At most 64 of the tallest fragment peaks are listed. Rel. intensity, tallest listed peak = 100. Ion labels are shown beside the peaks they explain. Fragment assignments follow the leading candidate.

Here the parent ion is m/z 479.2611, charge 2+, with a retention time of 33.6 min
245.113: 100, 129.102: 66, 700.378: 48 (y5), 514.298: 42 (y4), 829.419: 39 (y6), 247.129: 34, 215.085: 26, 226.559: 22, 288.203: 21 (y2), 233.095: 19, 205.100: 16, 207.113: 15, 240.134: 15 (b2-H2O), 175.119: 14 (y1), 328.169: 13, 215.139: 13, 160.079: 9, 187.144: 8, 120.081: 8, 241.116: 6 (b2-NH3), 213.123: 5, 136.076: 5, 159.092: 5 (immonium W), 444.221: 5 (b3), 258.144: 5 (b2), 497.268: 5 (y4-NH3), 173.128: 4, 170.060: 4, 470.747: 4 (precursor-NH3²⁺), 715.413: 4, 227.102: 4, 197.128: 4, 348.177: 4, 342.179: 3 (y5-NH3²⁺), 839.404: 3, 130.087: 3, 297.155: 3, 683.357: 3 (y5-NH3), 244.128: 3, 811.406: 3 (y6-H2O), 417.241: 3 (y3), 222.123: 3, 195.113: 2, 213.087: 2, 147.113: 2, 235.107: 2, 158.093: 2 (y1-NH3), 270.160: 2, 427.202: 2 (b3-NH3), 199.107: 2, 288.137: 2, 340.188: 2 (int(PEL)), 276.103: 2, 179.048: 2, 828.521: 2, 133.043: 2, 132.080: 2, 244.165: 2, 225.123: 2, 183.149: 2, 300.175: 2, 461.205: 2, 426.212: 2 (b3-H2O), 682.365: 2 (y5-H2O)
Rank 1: KEWPELR (99%)
Modifications: none
Formula: C44H68N12O12
Monoisotopic mass: 956.5080 Da
Mass error: -0.3 ppm
Matched intensity: 35%
Protein: 4Fe-4S dicluster domain-containing protein (CBS1_09600, A0ABX5QU33)
Position in protein: 310-316
Organism: Fervidobacterium changbaicum
Cleavage: one end was not made by the enzyme

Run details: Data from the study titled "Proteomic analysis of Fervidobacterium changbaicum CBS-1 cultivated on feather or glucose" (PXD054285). Organism of origin: Fervidobacterium changbaicum. The sample: strain: CBS-1; genome: CP026721. Proteolysis was carried out with trypsin. The instrument in this experiment was Orbitrap Exploris 480.